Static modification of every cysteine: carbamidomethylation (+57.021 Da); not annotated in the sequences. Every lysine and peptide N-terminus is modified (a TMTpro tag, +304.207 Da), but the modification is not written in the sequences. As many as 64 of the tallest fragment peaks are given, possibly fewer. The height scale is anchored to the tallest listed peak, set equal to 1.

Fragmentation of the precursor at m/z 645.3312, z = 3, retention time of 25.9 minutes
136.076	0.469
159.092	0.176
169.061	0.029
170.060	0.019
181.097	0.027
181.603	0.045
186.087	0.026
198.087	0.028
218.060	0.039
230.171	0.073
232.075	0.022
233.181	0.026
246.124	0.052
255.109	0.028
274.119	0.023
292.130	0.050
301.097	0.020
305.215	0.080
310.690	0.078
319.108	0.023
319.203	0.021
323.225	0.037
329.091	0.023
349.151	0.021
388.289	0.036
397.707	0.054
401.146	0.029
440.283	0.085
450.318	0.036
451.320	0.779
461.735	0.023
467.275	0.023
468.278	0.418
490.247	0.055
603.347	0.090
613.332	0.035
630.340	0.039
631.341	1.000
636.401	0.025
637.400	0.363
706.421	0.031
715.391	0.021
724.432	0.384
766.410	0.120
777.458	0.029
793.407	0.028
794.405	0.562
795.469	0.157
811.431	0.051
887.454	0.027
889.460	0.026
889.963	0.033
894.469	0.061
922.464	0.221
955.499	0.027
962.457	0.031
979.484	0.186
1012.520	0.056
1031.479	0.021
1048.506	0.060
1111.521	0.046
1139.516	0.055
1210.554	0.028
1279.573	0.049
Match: YYYQGCASWK
Certainty: 0.99
Chemical formula: C78[13C]14H130N16[15N]4O23S; Calculated monoisotopic mass: 1932.9690 Da; Protein: 5'-3' exoribonuclease 2 (Xrn2, Q9DBR1); Protein positions: 552-561; Organism: Mus musculus; Neutral mass: 1932.972 Da; Residues whose order the peaks leave open: none
Matched peaks: 451.320 -> y1; 637.400 -> y2; 319.203 -> y2^2; 724.432 -> y3; 795.469 -> y4; 955.499 -> y5; 1012.520 -> y6; 468.278 -> b1; 631.341 -> b2; 794.405 -> b3; 922.464 -> b4; 979.484 -> b5; 1139.516 -> b6; 1210.554 -> b7; 310.690 -> y2-NH3^2; 706.421 -> y3-H2O; 777.458 -> y4-H2O; 613.332 -> b2-H2O; 962.457 -> b5-NH3; 1279.573 -> b8-H2O; 440.283 -> a1; 603.347 -> a2; 766.410 -> a3; 894.469 -> a4; 1111.521 -> a6; 186.087 -> int QG; 218.060 -> int GC; 232.075 -> int CA; 246.124 -> int SW-CO; 274.119 -> int SW; 292.130 -> int YQ; 301.097 -> int CAS-H2O; 319.108 -> int CAS; 349.151 -> int YQG; 136.076 -> imm(Y); 159.092 -> imm(W); 305.215 -> whole tag

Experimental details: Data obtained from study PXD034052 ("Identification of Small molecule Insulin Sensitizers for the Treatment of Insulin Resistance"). The biological material was derived from Mus musculus. Sample details: multiplex: pooled TMTpro-16plex channels of mixed experimental conditions. Proteins were proteolysed with trypsin. Acquisition details: instrument Orbitrap Eclipse, fragmentation HCD.